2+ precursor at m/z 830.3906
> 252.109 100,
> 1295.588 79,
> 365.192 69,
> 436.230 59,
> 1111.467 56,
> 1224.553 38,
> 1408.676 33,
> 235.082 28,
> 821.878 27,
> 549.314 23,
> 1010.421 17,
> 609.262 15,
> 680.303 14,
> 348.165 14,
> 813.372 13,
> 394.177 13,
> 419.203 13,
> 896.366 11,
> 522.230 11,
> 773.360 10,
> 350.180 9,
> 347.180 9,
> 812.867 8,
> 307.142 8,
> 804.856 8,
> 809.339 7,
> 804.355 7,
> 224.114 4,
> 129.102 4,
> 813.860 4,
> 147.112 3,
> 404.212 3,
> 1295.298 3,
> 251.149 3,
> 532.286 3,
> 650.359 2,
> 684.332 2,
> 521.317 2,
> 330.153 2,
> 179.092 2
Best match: NHLAITNSEASGASC(cam)K
Chance of being right: 99%
Chemical formula: C66H110N22O26S
Monoisotopic mass: 1658.7682 Da
Precursor mass error: -1.0 ppm
Share of listed intensity explained: 92%
Bond coverage: 14 of 15
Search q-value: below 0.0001
Protein's organism: Nezara viridula
Neutral mass: 1658.767 Da
Residues whose order the peaks leave open: G12-A13
Peak annotations:
> 252.109 100 b2,
> 1295.588 79 y13,
> 365.192 69 b3,
> 436.230 59 b4,
> 1111.467 56 y11,
> 1224.553 38 y12,
> 1408.676 33 y14,
> 235.082 28 b2-NH3,
> 821.878 27 parent-NH3(2+),
> 549.314 23 b5,
> 1010.421 17 y10,
> 609.262 15 y6,
> 680.303 14 y7,
> 348.165 14 b3-NH3,
> 813.372 13 ?,
> 394.177 13 y3,
> 419.203 13 b4-NH3,
> 896.366 11 y9,
> 522.230 11 y5,
> 773.360 10 y15(2+),
> 350.180 9 ?,
> 347.180 9 b3-H2O,
> 812.867 8 ?,
> 307.142 8 y2,
> 804.856 8 ?,
> 809.339 7 y8,
> 804.355 7 ?,
> 224.114 4 a2,
> 129.102 4 y1-H2O,
> 813.860 4 ?,
> 147.112 3 y1,
> 404.212 3 ?,
> 1295.298 3 ?,
> 251.149 3 internal HL,
> 532.286 3 b5-NH3,
> 650.359 2 b6,
> 684.332 2 ?,
> 521.317 2 a5,
> 330.153 2 ?,
> 179.092 2 ?

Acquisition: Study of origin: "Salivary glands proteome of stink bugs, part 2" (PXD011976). This one is from Nezara viridula. The digestion used trypsin. The data come from Q Exactive Plus.